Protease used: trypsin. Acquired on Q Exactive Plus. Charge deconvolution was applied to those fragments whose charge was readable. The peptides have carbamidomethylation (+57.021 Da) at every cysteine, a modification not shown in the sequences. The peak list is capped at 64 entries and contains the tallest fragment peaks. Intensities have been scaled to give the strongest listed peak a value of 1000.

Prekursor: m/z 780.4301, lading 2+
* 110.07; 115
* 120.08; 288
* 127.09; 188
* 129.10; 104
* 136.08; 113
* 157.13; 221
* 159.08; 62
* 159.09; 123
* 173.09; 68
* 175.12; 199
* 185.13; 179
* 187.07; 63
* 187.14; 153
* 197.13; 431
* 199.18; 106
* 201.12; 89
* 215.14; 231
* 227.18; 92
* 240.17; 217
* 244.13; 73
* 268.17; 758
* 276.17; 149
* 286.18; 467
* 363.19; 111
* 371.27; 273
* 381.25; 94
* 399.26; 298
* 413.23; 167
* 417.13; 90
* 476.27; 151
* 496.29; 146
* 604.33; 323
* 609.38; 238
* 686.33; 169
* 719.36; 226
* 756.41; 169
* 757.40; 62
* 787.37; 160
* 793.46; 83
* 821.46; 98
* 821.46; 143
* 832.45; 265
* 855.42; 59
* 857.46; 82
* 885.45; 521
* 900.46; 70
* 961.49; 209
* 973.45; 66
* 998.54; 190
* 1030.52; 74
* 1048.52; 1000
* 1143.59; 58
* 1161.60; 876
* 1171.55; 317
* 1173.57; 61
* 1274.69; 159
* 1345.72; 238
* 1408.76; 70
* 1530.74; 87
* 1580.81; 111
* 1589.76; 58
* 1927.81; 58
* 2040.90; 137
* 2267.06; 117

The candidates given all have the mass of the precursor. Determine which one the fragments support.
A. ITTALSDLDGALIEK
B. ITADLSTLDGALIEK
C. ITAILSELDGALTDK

Answer: C
Per candidate, the matched b and y ions number 2 for A, 4 for B and 13 for C.

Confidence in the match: 99%
Ion assignments:
* 363.19 = y3 +TDK
* 476.27 = y4 +L
* 604.33 = y6 +GA
* 719.36 = y7 +D
* 832.45 = y8 +L
* 961.49 = y9 +E
* 1048.52 = y10 +S
* 1161.60 = y11 +L
* 1274.69 = y12 +I
* 1345.72 = y13 +A
* 215.14 = b2 +IT
* 286.18 = b3 +A
* 399.26 = b4 +I
* 129.10 = y1-H2O
* 244.13 = y2-H2O
* 1030.52 = y10-H2O
* 1143.59 = y11-H2O
* 197.13 = b2-H2O
* 268.17 = b3-H2O
* 381.25 = b4-H2O
* 187.14 = a2
* 371.27 = a4
* 157.13 = int. AI-CO
* 173.09 = int. TA
* 185.13 = int. AI
* 199.18 = int. IL-CO
* 201.12 = int. LS
* 227.18 = int. IL